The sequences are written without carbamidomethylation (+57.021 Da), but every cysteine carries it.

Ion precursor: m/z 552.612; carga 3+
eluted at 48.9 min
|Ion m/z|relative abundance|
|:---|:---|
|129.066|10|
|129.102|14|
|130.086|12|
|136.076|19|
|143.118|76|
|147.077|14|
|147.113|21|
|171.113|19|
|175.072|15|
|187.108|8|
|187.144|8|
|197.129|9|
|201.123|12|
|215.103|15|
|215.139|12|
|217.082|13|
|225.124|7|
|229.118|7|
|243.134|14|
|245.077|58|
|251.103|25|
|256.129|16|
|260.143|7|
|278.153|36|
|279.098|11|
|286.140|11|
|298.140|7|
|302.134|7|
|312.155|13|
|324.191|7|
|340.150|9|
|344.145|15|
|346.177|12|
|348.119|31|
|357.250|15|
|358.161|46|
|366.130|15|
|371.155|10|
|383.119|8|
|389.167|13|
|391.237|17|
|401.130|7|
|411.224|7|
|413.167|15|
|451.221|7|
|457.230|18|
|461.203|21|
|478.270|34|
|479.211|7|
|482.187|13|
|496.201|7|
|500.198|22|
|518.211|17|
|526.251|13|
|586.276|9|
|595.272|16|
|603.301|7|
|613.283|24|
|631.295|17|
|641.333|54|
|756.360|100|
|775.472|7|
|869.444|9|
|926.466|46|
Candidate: SSVDELVGIDYSLMK (prob. 99%)
Modifications: none; Chemical formula: C72H118N16O26S; From protein: Phospholipid transfer protein (PLTP, P55058); Residues: 207-221; Protein's organism: Homo sapiens; Observed mass: 1654.814 Da; Residues whose order the peaks leave open: V3-D4
Explained peaks:
y1-H2O 129.102
y1-NH3 130.086
Imm-Y 136.076
internal-GI-CO 143.118
a2 147.077
y1 147.113
internal-GI 171.113
b2 175.072
internal-SV 187.108
internal-SL 201.123
internal-VD 215.103
internal-EL-CO 215.139
internal-DE-CO 217.082
internal-EL-H2O 225.124
internal-ID 229.118
internal-EL 243.134
internal-DE 245.077
internal-YS 251.103
b3-H2O 256.129
y2-H2O 260.143
y2 278.153
internal-DY 279.098
internal-GID 286.140
internal-SVD 302.134
internal-DEL-H2O 340.150
internal-VDE 344.145
internal-DYS-H2O 348.119
internal-DEL 358.161
internal-DYS 366.130
b4-H2O 371.155
b4 389.167
y3 391.237
internal-VDEL 457.230
y4 478.270
internal-IDYS 479.211
b5-H2O 500.198
b5 518.211
a6 603.301
b6-H2O 613.283
b6 631.295
y5 641.333
y6 756.360
y7 869.444
y8 926.466

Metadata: The biological material was derived from Homo sapiens. Proteins were digested with trypsin. The spectra were recorded with HCD fragmentation.